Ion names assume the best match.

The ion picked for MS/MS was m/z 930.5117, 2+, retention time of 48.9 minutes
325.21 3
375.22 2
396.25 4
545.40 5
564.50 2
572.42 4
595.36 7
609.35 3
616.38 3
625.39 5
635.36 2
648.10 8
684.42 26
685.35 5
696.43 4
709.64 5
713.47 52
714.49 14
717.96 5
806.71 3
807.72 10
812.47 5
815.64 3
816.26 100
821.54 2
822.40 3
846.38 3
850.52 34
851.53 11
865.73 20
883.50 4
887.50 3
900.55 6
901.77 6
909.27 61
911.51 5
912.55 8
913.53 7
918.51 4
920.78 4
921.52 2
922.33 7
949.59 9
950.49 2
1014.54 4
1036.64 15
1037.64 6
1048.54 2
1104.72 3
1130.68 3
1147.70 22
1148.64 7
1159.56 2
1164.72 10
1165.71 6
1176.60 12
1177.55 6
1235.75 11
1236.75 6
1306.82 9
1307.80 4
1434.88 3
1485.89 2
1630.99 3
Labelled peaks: 375.22: y3+ | 545.40: y5+ | 616.38: y6+ | 625.39: b6+ | 713.47: y7+ | 714.49: y7+ M+1 | 717.96: y14++ | 816.26: y16++ | 850.52: y8+ | 851.53: y8+ M+1 | 865.73: y17++ | 883.50: a9+ | 911.51: b9+ | 921.52: prec-H2O++ | 949.59: y9+ | 950.49: y9+ M+1 | 1036.64: y10+ | 1037.64: y10+ M+1 | 1130.68: b11-NH3+ | 1147.70: b11+ or y11-NH3+ | 1164.72: y11+ | 1165.71: y11+ M+1 | 1235.75: y12+ | 1236.75: y12+ M+1 | 1306.82: y13+ | 1307.80: y13+ M+1 | 1434.88: y14+ | 1485.89: b15+ | 1630.99: y16+
Proposed peptide: [Carbamyl]-SVPVQAAQSVHPAGLVTR [0.85]
Elemental formula: C80H134N26O25
Theoretical neutral mass: 1859.0013 Da
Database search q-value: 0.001

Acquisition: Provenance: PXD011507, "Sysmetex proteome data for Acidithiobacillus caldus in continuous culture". The material is from Acidithiobacillus caldus. The sample: strain: DSM 8584; genome: GCF_000175575.2; setting: axenic continuous culture, 38 °C; medium: Mackintosh basal salt medium with 5 mM potassium tetrathionate, pH 2.0. Enzyme: trypsin. The instrument was LTQ Orbitrap Elite, and the fragmentation method was CID. Fragments were measured at unit resolution, so match them within 0.5 m/z.